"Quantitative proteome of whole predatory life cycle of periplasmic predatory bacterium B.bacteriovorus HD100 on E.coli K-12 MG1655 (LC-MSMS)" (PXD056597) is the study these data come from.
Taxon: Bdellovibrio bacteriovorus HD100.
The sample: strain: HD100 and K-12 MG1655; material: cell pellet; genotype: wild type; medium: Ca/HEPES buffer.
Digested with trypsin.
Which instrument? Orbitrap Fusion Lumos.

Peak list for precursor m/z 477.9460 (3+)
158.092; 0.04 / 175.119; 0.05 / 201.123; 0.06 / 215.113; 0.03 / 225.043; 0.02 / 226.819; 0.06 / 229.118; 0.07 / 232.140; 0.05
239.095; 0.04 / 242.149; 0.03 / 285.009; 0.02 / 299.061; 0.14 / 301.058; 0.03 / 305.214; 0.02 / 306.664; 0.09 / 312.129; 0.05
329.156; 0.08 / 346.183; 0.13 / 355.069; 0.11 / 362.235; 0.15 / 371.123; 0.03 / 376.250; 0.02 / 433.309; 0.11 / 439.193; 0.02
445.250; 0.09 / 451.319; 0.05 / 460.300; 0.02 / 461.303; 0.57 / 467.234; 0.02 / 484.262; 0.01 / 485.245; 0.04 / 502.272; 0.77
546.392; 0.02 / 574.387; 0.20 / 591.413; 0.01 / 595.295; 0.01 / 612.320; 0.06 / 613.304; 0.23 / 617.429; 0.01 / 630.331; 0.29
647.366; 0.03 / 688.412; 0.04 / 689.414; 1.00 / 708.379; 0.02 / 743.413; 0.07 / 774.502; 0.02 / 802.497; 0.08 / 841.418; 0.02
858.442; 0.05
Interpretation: (+304.21)-GVLDLQGVNGR, probability 99%
Formula: C55[13C]7H107N17[15N]2O19
Share of listed intensity explained: 82%
Bond coverage: 10 of 10
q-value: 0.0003
Source protein: Small ribosomal subunit protein uS12 (rpsL, Q6MJ11)
Location: 100-110
Taxon: Bdellovibrio bacteriovorus
Assigned peaks:
  689.41 b4
  502.27 y5
  461.30 b2
  630.33 y6
  613.30 y6-NH3
  574.39 b3
  362.24 b1
  346.18 y3
  433.31 a2
  445.25 y4
  329.16 y3-NH3
  802.50 b5
  743.41 y7
  229.12 int. LD
  201.12 int. LD-CO
  232.14 y2
  858.44 y8
  175.12 y1
  485.25 y5-NH3
  158.09 y1-NH3
  215.11 y2-NH3
  242.15 int. LQ
  546.39 a3
  841.42 y8-NH3
  305.21 intact tag
  774.50 a5